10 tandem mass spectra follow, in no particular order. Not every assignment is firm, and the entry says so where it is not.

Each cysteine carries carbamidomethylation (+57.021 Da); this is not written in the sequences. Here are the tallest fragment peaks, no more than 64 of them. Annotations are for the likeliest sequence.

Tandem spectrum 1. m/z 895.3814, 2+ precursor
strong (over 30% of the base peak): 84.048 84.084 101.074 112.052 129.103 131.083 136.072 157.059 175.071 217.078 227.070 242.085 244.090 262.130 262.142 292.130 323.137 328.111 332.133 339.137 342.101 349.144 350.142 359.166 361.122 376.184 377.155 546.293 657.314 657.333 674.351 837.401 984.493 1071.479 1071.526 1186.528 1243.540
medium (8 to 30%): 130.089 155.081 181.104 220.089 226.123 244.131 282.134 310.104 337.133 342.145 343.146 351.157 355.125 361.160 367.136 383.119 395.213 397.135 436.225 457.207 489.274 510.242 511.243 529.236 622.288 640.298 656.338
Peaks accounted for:
y_2	262.142
y_3	376.184
y_4	489.274
y_5	546.293
y_6	674.351
y_7	837.401
y_8	984.493
y_9	1071.526
y_10	1186.528
y_11	1243.540
y_11++	622.288
y_1-H2O	129.103
y_1-NH3	130.089
y_2-H2O	244.131
y_6-H2O	656.338
y_6-NH3	657.314
a_2	175.071
Proposed peptide: SDQDTGN[+0.9840]SFYQGLNDK [likely, 80%]; else SDQDTGNSFYQGLNDK selected as M+1 [unlikely, 5%]; else SDQ[+0.9840]DTGNSFYQGLNDK [unlikely, 5%]
Protein's organism: Bacillus subtilis

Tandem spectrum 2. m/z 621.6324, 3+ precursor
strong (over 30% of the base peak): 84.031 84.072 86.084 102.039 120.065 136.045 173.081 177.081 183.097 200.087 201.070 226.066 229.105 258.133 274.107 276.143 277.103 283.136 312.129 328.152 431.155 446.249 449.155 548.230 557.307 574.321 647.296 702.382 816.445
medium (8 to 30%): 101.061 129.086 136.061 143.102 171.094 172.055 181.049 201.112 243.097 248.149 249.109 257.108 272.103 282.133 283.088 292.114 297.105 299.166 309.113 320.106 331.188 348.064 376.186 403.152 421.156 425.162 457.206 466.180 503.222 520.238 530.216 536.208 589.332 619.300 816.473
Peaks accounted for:
y_5	574.321
y_7	702.382
b_5	548.230
b_6	647.296
b_4-H2O	431.155
b_5-H2O	530.216
a_5	520.238
Proposed peptide: N[+0.9840]GFEVVAEAENGAQAVEK [possible, 45%]

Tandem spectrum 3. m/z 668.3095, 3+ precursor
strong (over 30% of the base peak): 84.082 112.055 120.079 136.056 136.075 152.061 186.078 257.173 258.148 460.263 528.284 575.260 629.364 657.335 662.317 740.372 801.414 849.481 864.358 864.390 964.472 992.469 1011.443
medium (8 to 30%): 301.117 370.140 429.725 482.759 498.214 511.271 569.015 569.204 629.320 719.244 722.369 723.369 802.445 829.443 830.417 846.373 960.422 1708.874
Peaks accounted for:
y_6	662.317
y_8	864.358
y_9	1011.443
b_4	528.284
b_5	657.335
b_8	992.469
y_2-NH3	258.148
y_8-H2O	846.373
b_4-NH3	511.271
b_6-H2O	740.372
imm K-NH3	84.082
imm F	120.079
imm Y	136.075
Proposed peptide: DRKQETAYFSDSN[+0.9840]GQQK [possible, 60%]; else DRKQETAYFSDSNGQQ[+0.9840]K [unlikely, 25%]
The site of the modification is ambiguous.
Protein's organism: Bacillus subtilis

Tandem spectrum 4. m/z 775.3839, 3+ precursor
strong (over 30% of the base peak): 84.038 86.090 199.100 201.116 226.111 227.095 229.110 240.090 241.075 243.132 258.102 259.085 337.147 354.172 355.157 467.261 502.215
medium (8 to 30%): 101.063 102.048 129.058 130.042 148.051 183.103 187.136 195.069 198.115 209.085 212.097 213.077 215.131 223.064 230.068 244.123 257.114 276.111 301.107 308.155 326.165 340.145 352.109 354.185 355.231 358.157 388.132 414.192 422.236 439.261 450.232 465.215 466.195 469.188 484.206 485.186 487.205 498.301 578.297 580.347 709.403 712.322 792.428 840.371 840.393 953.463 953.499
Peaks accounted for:
y_4	502.215
b_3	358.157
b_4	487.205
b_6	712.322
b_7	840.371
b_8	953.463
y_3-NH3	388.132
y_4-H2O	484.206
y_4-NH3	485.186
b_3-H2O	340.145
b_4-H2O	469.188
Proposed peptide: N[+0.9840]LEEPQQLLETLADNLPEQE [likely, 75%]

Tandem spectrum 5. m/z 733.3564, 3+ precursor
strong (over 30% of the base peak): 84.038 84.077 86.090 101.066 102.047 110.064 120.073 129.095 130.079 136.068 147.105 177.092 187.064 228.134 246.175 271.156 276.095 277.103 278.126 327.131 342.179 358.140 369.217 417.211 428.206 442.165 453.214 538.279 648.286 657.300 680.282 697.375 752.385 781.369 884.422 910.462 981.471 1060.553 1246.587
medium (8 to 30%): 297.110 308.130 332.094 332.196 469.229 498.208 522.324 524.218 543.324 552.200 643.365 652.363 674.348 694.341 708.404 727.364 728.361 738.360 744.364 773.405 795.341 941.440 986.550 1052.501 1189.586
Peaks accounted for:
y_4	522.324
y_6	752.385
y_8	910.462
y_9	981.471
b_6	657.300
b_8	884.422
b_9	941.440
b_7-H2O	738.360
Proposed peptide: GEEANRVQGFEAGTDDYIVK [likely, 80%]

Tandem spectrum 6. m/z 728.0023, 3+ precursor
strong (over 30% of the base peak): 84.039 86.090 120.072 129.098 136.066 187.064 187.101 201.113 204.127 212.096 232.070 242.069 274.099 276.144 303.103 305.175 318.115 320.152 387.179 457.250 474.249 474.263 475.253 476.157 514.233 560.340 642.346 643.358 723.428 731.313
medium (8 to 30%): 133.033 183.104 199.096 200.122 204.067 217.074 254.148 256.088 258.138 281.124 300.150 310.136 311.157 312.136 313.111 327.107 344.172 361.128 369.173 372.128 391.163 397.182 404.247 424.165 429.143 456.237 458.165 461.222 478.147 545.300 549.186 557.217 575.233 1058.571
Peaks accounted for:
y_4	404.247
y_6	560.340
b_5	549.186
Proposed peptide: ACAMDISAACAGFMYGVVTGK selected as M+2 [possible, 60%]

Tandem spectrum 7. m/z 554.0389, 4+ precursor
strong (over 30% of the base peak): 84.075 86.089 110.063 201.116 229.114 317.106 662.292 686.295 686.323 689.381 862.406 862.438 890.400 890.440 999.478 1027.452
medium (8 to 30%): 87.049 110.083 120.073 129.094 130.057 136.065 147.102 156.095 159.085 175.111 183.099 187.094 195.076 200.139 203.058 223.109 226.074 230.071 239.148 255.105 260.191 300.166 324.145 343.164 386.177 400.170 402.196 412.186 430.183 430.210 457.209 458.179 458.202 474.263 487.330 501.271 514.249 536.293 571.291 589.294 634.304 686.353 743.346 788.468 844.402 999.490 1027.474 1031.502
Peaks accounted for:
y_4	487.330
y_6	689.381
y_7	788.468
b_2	229.114
b_5	571.291
b_6	686.323
b_7	743.346
b_8	890.400
b_9	1027.452
b_9++	514.249
b_9+++	343.164
a_9	999.478
Proposed peptide: DLDRAN[+0.9840]GFHLWVVSDNLLK [possible, 50%]

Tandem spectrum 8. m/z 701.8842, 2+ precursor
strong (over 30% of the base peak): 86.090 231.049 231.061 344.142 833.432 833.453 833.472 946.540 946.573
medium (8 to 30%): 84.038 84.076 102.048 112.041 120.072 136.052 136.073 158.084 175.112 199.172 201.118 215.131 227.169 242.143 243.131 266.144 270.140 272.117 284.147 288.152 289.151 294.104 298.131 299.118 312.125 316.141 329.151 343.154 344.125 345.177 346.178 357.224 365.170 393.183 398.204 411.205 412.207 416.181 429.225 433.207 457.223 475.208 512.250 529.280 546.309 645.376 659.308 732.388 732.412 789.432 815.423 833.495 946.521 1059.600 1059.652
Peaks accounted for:
y_3	346.178
y_4	433.207
y_5	546.309
y_6	645.376
y_7	732.388
y_8	833.453
y_9	946.540
y_10	1059.600
b_2	231.061
b_3	344.142
b_4	457.223
y_3-NH3	329.151
y_4-NH3	416.181
y_5-NH3	529.280
y_8-H2O	815.423
internal TSV	288.152
Proposed peptide: N[+0.9840]DLLITSVLSGNR [confident, 98%]
PTMs: deamidation on N1
Monoisotopic mass: 1401.7464 Da
Protein's organism: Bacillus subtilis

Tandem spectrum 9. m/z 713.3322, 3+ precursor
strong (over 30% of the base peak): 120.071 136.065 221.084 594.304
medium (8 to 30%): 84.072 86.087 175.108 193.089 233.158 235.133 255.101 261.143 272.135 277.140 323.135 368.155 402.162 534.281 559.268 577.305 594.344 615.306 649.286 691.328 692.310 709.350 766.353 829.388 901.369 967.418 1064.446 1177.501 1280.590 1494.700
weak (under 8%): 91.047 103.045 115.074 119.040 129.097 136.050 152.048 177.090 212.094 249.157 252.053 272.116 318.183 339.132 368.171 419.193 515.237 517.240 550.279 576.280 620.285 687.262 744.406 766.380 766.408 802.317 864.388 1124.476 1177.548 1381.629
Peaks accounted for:
y_5	594.304
y_7	766.353
y_10	1124.476
b_3	368.155
y_2-NH3	272.135
y_5-H2O	576.280
y_6-H2O	691.328
y_6-NH3	692.310
Proposed peptide: YGFIYVDRDNEGN[+0.9840]GTFNR [possible, 50%]

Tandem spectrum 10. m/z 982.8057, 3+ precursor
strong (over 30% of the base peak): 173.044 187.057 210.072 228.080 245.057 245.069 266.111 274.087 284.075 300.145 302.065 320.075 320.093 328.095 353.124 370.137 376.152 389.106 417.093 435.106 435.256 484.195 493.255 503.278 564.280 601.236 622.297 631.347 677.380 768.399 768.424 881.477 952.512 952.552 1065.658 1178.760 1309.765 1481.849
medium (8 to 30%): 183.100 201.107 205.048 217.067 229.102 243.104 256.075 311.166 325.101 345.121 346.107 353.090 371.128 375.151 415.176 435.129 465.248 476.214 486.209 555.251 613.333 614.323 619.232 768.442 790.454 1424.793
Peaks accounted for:
y_4	503.278
y_5	631.347
y_6	768.399
y_7	881.477
y_8	952.512
b_3	320.093
b_4	435.106
b_6	619.232
y_5-H2O	613.333
b_6-H2O	601.236
Proposed peptide: N[+0.9840]GM[+15.9949]DLADEVGDETTGDMLLAIHQNIEK [probable, 85%]
PTMs: deamidation on N1 and oxidation on M3
Monoisotopic mass: 2945.3270 Da
Protein's organism: Bacillus subtilis

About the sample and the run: The sample originates from Bacillus subtilis. Digestion was done with trypsin. These spectra were measured on TripleTOF 5600.